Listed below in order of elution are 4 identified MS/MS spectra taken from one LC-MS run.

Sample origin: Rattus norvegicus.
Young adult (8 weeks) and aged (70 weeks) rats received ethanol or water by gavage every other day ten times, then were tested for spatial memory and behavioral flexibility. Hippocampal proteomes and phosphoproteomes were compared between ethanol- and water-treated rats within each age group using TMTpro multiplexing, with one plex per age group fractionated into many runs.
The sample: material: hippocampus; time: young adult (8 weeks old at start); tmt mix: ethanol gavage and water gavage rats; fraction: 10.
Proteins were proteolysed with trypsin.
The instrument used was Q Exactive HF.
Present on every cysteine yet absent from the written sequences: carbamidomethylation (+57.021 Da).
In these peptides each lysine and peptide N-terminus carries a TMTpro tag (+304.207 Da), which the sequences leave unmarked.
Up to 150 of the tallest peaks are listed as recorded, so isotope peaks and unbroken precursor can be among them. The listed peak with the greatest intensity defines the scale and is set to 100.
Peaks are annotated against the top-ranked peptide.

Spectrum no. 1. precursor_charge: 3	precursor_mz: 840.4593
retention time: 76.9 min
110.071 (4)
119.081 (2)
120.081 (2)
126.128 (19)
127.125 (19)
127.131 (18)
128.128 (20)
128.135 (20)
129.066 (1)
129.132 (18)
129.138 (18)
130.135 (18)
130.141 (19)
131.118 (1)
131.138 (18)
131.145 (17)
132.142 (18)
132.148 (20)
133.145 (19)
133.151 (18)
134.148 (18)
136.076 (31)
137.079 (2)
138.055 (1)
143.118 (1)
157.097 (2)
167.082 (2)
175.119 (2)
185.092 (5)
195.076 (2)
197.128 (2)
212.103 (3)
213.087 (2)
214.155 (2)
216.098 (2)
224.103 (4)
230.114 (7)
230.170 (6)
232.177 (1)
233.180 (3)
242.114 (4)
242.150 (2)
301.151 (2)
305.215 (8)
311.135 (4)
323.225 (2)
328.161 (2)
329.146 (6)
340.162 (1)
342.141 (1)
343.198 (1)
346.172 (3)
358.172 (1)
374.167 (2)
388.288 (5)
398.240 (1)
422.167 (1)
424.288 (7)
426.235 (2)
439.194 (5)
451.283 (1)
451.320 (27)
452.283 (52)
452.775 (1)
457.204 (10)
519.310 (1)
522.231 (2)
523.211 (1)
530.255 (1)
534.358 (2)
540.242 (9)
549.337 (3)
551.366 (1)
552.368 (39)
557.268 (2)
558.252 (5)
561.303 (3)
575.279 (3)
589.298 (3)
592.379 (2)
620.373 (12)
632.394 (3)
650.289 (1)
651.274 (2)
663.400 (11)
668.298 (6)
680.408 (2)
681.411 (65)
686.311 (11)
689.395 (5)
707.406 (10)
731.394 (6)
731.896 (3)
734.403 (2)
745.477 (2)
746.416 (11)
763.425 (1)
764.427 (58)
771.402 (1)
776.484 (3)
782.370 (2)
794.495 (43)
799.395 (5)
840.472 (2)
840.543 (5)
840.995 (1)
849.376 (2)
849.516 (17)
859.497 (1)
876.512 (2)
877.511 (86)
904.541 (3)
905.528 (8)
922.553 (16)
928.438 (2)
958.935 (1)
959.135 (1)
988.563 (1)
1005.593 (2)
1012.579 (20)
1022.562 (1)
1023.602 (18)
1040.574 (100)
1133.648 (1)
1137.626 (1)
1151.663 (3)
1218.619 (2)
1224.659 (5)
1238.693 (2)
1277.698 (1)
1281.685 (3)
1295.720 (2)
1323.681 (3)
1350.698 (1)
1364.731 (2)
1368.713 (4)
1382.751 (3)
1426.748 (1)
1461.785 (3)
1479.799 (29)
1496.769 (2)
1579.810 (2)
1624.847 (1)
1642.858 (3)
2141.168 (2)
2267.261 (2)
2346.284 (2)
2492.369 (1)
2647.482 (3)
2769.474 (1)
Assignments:
| m/z | ion |
|---|---|
| 451.320 | y(1) +K |
| 552.368 | y(2) +T |
| 681.411 | y(3) +E |
| 794.495 | y(4) +I |
| 922.553 | y(5) +Q |
| 1023.602 | y(6) +T |
| 1151.663 | y(7) +Q |
| 1238.693 | y(8) +S |
| 1295.720 | y(9) +G |
| 1382.751 | y(10) +S |
| 1479.799 | y(11) +P |
| 1642.858 | y(12) +Y |
| 452.283 | b(1) +F |
| 549.337 | b(2) +P |
| 620.373 | b(3) +A |
| 707.406 | b(4) +S |
| 764.427 | b(5) +G |
| 877.511 | b(6) +L |
| 1040.574 | b(7) +Y |
| 1137.626 | b(8) +P |
| 1224.659 | b(9) +S |
| 1281.685 | b(10) +G |
| 1368.713 | b(11) +S |
| 1496.769 | b(12) +Q |
| 534.358 | y(2)-H2O |
| 663.400 | y(3)-H2O |
| 776.484 | y(4)-H2O |
| 904.541 | y(5)-H2O |
| 905.528 | y(5)-NH3 |
| 452.775 | y(5)-H2O++ |
| 1005.593 | y(6)-H2O |
| 1133.648 | y(7)-H2O |
| 1277.698 | y(9)-H2O |
| 1364.731 | y(10)-H2O |
| 1461.785 | y(11)-H2O |
| 731.394 | y(11)-H2O++ |
| 1624.847 | y(12)-H2O |
| 689.395 | b(4)-H2O |
| 746.416 | b(5)-H2O |
| 859.497 | b(6)-H2O |
| 1022.562 | b(7)-H2O |
| 1350.698 | b(11)-H2O |
| 1579.810 | b(13)-H2O |
| 424.288 | a(1) |
| 592.379 | a(3) |
| 849.516 | a(6) |
| 1012.579 | a(7) |
| 157.097 | internal PS-CO |
| 167.082 | internal PS-H2O |
| 185.092 | internal PS |
| 212.103 | internal QT-H2O |
| 214.155 | internal QI-CO |
| 216.098 | internal SQ |
| 224.103 | internal PSG-H2O |
| 230.114 | internal QT |
| 242.114 | internal PSG |
| 242.150 | internal QI |
| 329.146 | internal PSGS |
| 340.162 | internal QTQ-H2O |
| 343.198 | internal TQI |
| 358.172 | internal QTQ |
| 374.167 | internal GSQT |
| 426.235 | internal PASGL |
| 457.204 | internal PSGSQ |
| 558.252 | internal PSGSQT |
| 589.298 | internal PASGLY |
| 120.081 | immonium F |
| 136.076 | immonium Y |
| 305.215 | intact tag |
| 126.128 | tag reporter |
| 127.125 | tag reporter |
| 127.131 | tag reporter |
| 128.128 | tag reporter |
| 128.135 | tag reporter |
| 129.132 | tag reporter |
| 129.138 | tag reporter |
| 130.135 | tag reporter |
| 130.141 | tag reporter |
| 131.138 | tag reporter |
| 131.145 | tag reporter |
| 132.142 | tag reporter |
| 132.148 | tag reporter |
| 133.145 | tag reporter |
| 133.151 | tag reporter |
| 134.148 | tag reporter |
| 137.079 | immonium Y isotope |
| 731.896 | y(11)-H2O++ isotope |
Top hit: FPASGLYPSGSQTQIETK - secure
Elemental formula: C101[13C]14H181N23[15N]4O35
Mass error: -0.2 ppm

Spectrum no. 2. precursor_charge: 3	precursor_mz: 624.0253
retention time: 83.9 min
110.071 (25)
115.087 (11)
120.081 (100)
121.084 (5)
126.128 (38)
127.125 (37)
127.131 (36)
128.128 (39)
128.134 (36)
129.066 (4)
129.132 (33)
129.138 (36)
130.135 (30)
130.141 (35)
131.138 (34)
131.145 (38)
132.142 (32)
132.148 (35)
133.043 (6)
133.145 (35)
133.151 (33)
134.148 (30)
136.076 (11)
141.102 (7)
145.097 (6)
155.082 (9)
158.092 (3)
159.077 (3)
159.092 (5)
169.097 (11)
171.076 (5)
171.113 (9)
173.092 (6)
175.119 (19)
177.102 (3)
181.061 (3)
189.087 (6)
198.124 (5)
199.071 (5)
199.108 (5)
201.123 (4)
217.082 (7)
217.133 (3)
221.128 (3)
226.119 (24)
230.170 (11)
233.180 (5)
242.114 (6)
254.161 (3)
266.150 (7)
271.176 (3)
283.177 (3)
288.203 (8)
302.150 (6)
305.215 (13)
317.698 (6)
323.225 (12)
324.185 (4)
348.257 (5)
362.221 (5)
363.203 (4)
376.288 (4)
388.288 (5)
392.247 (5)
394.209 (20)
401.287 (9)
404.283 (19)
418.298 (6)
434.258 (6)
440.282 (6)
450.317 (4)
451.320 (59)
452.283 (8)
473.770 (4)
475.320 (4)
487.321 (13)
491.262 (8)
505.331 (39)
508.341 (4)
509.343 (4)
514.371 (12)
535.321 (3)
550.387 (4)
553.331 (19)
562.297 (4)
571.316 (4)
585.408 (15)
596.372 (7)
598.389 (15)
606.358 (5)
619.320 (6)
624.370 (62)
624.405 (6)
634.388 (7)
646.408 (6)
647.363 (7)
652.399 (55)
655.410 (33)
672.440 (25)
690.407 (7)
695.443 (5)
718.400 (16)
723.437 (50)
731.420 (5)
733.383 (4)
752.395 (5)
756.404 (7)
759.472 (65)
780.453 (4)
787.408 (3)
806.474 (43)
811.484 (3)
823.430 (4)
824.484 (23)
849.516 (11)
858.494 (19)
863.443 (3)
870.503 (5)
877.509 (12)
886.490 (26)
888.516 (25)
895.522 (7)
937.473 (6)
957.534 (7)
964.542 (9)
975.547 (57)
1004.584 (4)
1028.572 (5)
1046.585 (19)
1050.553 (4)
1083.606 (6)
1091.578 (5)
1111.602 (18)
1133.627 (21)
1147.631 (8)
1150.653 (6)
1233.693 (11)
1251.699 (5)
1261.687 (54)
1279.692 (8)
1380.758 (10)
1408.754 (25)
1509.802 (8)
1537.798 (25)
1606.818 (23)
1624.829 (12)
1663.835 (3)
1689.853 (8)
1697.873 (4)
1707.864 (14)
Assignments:
| m/z | ion |
|---|---|
| 175.119 | y(1) +R |
| 288.203 | y(2) +I |
| 401.287 | y(3) +L |
| 514.371 | y(4) +L |
| 585.408 | y(5) +A |
| 672.440 | y(6) +S |
| 759.472 | y(7) +S |
| 888.516 | y(8) +E |
| 975.547 | y(9) +S |
| 1046.585 | y(10) +A |
| 1147.631 | y(11) +T |
| 404.283 | b(1) +V |
| 505.331 | b(2) +T |
| 652.399 | b(3) +F |
| 723.437 | b(4) +A |
| 824.484 | b(5) +T |
| 895.522 | b(6) +A |
| 1111.602 | b(8) +SE |
| 158.092 | y(1)-NH3 |
| 271.176 | y(2)-NH3 |
| 655.410 | y(6)-NH3 |
| 870.503 | y(8)-H2O |
| 957.534 | y(9)-H2O |
| 1028.572 | y(10)-H2O |
| 487.321 | b(2)-H2O |
| 634.388 | b(3)-H2O |
| 806.474 | b(5)-H2O |
| 877.509 | b(6)-H2O |
| 964.542 | b(7)-H2O |
| 376.288 | a(1) |
| 695.443 | a(4) |
| 1083.606 | a(8) |
| 145.097 | internal AT-CO |
| 155.082 | internal AT-H2O |
| 159.077 | internal AS |
| 173.092 | internal AT |
| 189.087 | internal SE-CO |
| 199.071 | internal SE-H2O |
| 217.082 | internal SE |
| 120.081 | immonium F |
| 305.215 | intact tag |
| 126.128 | tag reporter |
| 127.125 | tag reporter |
| 127.131 | tag reporter |
| 128.128 | tag reporter |
| 128.134 | tag reporter |
| 129.132 | tag reporter |
| 129.138 | tag reporter |
| 130.135 | tag reporter |
| 130.141 | tag reporter |
| 131.138 | tag reporter |
| 131.145 | tag reporter |
| 132.142 | tag reporter |
| 132.148 | tag reporter |
| 133.145 | tag reporter |
| 133.151 | tag reporter |
| 134.148 | tag reporter |
| 121.084 | immonium F isotope |
Top hit: VTFATASESSALLIR - secure
Elemental formula: C77[13C]7H141N19[15N]2O26
Mass error: +0.5 ppm

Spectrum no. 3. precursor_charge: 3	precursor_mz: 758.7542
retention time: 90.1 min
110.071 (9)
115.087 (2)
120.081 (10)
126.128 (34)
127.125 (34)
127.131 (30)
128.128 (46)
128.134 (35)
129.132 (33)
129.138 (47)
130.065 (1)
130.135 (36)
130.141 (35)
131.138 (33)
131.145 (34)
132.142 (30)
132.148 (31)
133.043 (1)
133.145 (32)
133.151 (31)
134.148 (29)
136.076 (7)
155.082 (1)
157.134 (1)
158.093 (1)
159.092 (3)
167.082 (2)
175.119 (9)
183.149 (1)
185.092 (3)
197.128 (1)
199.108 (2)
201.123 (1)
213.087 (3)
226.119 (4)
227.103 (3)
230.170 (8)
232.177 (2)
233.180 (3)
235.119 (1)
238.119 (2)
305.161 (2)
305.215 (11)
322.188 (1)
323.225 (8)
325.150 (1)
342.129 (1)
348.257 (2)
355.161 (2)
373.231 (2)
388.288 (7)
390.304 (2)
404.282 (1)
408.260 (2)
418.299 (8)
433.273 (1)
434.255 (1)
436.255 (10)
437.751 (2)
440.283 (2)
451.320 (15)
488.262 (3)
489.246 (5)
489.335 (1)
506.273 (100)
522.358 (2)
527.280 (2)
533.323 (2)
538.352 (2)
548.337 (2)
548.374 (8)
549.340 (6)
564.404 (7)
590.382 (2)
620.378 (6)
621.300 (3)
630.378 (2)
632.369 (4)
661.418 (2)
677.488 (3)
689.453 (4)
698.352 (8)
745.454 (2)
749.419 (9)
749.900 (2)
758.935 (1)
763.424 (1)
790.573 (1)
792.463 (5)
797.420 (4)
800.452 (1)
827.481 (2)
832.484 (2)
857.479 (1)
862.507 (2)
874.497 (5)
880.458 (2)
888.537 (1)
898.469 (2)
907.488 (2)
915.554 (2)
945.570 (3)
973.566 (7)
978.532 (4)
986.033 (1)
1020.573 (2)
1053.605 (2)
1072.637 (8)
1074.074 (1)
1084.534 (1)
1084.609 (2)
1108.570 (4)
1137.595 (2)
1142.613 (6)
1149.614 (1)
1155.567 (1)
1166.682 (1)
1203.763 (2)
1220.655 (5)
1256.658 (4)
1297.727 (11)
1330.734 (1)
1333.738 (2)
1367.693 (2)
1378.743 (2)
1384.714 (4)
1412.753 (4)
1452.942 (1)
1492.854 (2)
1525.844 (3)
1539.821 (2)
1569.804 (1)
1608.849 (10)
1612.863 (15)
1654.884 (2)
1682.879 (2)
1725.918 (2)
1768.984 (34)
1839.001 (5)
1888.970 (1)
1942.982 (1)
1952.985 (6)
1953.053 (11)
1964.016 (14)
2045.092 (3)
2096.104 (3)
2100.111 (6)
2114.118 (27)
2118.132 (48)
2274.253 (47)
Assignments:
| m/z | ion |
|---|---|
| 175.119 | y(1) +R |
| 322.188 | y(2) +F |
| 506.273 | y(4) +PS |
| 621.300 | y(5) +D |
| 1053.605 | y(6) +K |
| 1166.682 | y(7) +L |
| 1297.727 | y(8) +M |
| 1412.753 | y(9) +D |
| 1525.844 | y(10) +L |
| 763.424 | y(10)++ |
| 1654.884 | y(11) +E |
| 1725.918 | y(12) +A |
| 1839.001 | y(13) +L |
| 436.255 | b(1) +M |
| 549.340 | b(2) +L |
| 620.378 | b(3) +A |
| 749.419 | b(4) +E |
| 862.507 | b(5) +L |
| 1108.570 | b(7) +DM |
| 827.481 | b(9)++ +LK |
| 1768.984 | b(10) +D |
| 1953.053 | b(12) +PS |
| 158.093 | y(1)-NH3 |
| 305.161 | y(2)-NH3 |
| 488.262 | y(4)-H2O |
| 489.246 | y(4)-NH3 |
| 408.260 | a(1) |
| 2274.253 | prec |
| 661.418 | internal LKD |
| 792.463 | internal DMLK |
| 120.081 | immonium F |
| 305.215 | intact tag |
| 126.128 | tag reporter |
| 127.125 | tag reporter |
| 127.131 | tag reporter |
| 128.128 | tag reporter |
| 128.134 | tag reporter |
| 129.132 | tag reporter |
| 129.138 | tag reporter |
| 130.135 | tag reporter |
| 130.141 | tag reporter |
| 131.138 | tag reporter |
| 131.145 | tag reporter |
| 132.142 | tag reporter |
| 132.148 | tag reporter |
| 133.145 | tag reporter |
| 133.151 | tag reporter |
| 134.148 | tag reporter |
Top hit: MLAELDMLKDPSFR - secure
Elemental formula: C89[13C]14H170N20[15N]4O28S2
Mass error: -0.1 ppm

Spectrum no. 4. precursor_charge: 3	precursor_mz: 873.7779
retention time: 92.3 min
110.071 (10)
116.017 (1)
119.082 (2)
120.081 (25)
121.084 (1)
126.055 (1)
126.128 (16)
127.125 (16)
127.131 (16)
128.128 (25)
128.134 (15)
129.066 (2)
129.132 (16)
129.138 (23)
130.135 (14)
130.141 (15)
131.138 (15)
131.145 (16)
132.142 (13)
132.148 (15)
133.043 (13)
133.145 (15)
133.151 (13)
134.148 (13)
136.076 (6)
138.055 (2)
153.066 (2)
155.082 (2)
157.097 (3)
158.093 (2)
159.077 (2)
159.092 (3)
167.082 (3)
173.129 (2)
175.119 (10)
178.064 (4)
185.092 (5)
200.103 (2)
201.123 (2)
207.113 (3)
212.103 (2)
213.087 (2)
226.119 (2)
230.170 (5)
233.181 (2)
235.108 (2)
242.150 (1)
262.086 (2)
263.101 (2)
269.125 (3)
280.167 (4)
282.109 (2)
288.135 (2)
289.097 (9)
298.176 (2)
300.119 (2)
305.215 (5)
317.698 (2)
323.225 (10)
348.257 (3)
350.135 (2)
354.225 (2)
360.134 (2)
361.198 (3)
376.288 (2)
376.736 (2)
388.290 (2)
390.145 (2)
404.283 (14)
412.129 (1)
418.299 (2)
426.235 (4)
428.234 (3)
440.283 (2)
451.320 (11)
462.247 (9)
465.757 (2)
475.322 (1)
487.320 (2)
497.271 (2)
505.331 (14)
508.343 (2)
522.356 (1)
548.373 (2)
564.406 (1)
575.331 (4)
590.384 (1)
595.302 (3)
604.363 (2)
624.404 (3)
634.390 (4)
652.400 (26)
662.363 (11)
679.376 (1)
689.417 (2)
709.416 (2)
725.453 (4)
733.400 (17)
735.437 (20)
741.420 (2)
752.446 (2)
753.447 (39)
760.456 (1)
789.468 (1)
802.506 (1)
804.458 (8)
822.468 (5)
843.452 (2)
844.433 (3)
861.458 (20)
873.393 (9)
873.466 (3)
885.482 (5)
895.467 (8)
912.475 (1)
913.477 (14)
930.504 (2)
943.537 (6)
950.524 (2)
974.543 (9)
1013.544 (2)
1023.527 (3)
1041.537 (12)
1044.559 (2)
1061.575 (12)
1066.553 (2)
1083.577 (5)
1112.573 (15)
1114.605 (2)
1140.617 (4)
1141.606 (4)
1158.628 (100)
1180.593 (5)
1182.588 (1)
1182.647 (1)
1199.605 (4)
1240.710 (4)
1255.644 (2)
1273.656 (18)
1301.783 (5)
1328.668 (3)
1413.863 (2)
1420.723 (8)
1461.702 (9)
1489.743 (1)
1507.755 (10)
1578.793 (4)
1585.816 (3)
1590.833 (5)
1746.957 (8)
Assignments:
| m/z | ion |
|---|---|
| 175.119 | y(1) +R |
| 361.198 | y(2) +W |
| 462.247 | y(3) +T |
| 575.331 | y(4) +I |
| 662.363 | y(5) +S |
| 733.400 | y(6) +A |
| 861.458 | y(7) +Q |
| 974.543 | y(8) +L |
| 1061.575 | y(9) +S |
| 1158.628 | y(10) +P |
| 1273.656 | y(11) +D |
| 1420.723 | y(12) +F |
| 1507.755 | y(13) +S |
| 1578.793 | y(14) +A |
| 404.283 | b(1) +V |
| 505.331 | b(2) +T |
| 652.400 | b(3) +F |
| 753.447 | b(4) +T |
| 913.477 | b(5) +C |
| 1041.537 | b(6) +Q |
| 1112.573 | b(7) +A |
| 1199.605 | b(8) +S |
| 1461.702 | b(10) +FD |
| 158.093 | y(1)-NH3 |
| 843.452 | y(7)-H2O |
| 844.433 | y(7)-NH3 |
| 1140.617 | y(10)-H2O |
| 1141.606 | y(10)-NH3 |
| 1255.644 | y(11)-H2O |
| 1489.743 | y(13)-H2O |
| 487.320 | b(2)-H2O |
| 634.390 | b(3)-H2O |
| 735.437 | b(4)-H2O |
| 895.467 | b(5)-H2O |
| 1023.527 | b(6)-H2O |
| 1182.588 | b(8)-NH3 |
| 1328.668 | b(9)-H2O |
| 376.288 | a(1) |
| 624.404 | a(3) |
| 725.453 | a(4) |
| 885.482 | a(5) |
| 1013.544 | a(6) |
| 157.097 | internal PS-CO |
| 159.077 | internal AS |
| 167.082 | internal PS-H2O |
| 173.129 | internal SL-CO |
| 185.092 | internal PS |
| 200.103 | internal QA |
| 201.123 | internal SL |
| 207.113 | internal SF-CO |
| 213.087 | internal DP |
| 235.108 | internal SF |
| 242.150 | internal LQ |
| 262.086 | internal TC |
| 263.101 | internal FD |
| 280.167 | internal PSL-H2O |
| 282.109 | internal DPS-H2O |
| 288.135 | internal TW |
| 289.097 | internal CQ |
| 298.176 | internal PSL |
| 300.119 | internal DPS |
| 350.135 | internal SFD |
| 360.134 | internal CQA |
| 390.145 | internal TCQ |
| 426.235 | internal PSLQ |
| 497.271 | internal PSLQA |
| 120.081 | immonium F |
| 133.043 | immonium C(cam) |
| 159.092 | immonium W |
| 305.215 | intact tag |
| 126.128 | tag reporter |
| 127.125 | tag reporter |
| 127.131 | tag reporter |
| 128.128 | tag reporter |
| 128.134 | tag reporter |
| 129.132 | tag reporter |
| 129.138 | tag reporter |
| 130.135 | tag reporter |
| 130.141 | tag reporter |
| 131.138 | tag reporter |
| 131.145 | tag reporter |
| 132.142 | tag reporter |
| 132.148 | tag reporter |
| 133.145 | tag reporter |
| 133.151 | tag reporter |
| 134.148 | tag reporter |
| 121.084 | immonium F isotope |
Top hit: VTFTCQASFDPSLQASITWR - secure
Elemental formula: C111[13C]7H180N28[15N]2O35S
Mass error: -0.2 ppm